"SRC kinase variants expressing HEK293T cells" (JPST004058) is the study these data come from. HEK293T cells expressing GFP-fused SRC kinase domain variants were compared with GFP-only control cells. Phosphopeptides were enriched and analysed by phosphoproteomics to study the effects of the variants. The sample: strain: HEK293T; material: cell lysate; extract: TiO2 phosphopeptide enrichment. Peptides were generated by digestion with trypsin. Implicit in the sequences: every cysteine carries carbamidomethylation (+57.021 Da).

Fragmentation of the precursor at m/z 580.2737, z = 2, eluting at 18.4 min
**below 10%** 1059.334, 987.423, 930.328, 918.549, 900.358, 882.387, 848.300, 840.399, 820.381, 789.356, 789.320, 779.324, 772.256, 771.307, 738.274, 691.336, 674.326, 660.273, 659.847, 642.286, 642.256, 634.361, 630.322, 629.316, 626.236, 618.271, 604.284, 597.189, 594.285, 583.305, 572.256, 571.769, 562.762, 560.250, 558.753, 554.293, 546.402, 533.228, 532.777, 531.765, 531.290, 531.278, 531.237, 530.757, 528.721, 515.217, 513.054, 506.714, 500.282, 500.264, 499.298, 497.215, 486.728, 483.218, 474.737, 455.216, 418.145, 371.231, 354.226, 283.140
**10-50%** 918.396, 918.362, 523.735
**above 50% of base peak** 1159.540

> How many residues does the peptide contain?
Residues: 8.

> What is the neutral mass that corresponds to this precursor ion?
1158.533 Da, calculated as (m/z − 1.00728) × 2.

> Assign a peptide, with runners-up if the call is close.
  LKEEELY(ph)R - near certain

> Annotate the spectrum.
371.231 (b3), 418.145 (y2), 500.264 (b4), 515.217 (y7-NH3++), 523.735 (y7++), 531.237 (y3), 531.290 (prec-H3PO4++), 571.769 (prec-NH3++), 629.316 (b5), 642.256 (y4-H2O), 660.273 (y4), 771.307 (y5-H2O), 789.320 (y5), 900.358 (y6-H2O), 918.362 (y6), 1159.540 (prec)

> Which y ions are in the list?
y2, y3, y4, y5, y6 and y7.

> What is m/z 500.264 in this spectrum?
The ion b4 gives the peak at m/z 500.264; it corresponds to the first 4 residues (LKEE), charge 1+.